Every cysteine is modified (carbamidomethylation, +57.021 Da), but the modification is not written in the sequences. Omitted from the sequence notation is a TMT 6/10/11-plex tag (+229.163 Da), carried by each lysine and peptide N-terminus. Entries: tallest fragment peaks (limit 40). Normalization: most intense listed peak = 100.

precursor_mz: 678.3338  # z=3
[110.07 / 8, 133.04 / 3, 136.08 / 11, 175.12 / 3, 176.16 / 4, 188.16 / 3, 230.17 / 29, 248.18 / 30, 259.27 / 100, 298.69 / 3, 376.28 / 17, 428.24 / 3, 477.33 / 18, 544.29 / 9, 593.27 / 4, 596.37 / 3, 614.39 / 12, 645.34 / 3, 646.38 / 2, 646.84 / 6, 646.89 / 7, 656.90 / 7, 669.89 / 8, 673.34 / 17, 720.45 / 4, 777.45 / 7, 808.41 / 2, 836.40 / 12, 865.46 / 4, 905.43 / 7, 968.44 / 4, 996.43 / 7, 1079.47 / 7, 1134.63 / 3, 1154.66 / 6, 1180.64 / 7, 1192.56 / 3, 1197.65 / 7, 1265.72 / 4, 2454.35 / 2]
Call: AQDEYCM(ox)IYHTK
Chance of being right: 99%
Other candidates: none
Mods: oxidation on M7
Chemical formula: C83[13C]8H139N19[15N]2O27S2
Monoisotopic mass: 2031.9800 Da
Intensity explained: 44%
Bonds covered: 8 of 11
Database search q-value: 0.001
Organism: Bacillus subtilis
Specificity: one end was not made by the enzyme
Identified fragments: 110.07 = imm. H; 133.04 = imm. C(cam); 136.08 = imm. Y; 230.17 = tag ion; 298.69 = y3-H2O²⁺; 376.28 = y1; 477.33 = y2; 544.29 = b3; 596.37 = y3-H2O; 614.39 = y3; 645.34 = a4; 673.34 = b4; 777.45 = y4; 808.41 = a5; 836.40 = b5; 968.44 = a6; 996.43 = b6; 1079.47 = b7-CH4SO; 1192.56 = b8-CH4SO

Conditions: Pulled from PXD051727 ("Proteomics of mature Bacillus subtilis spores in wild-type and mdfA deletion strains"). The sample is from Bacillus subtilis PY79. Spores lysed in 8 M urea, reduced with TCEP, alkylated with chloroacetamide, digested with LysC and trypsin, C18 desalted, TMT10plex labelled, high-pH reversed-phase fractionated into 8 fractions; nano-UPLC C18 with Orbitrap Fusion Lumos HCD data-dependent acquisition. The sample: strain: PY79; material: mature spores; extract: high pH reversed-phase peptide fraction; fraction: 3. Enzyme: trypsin.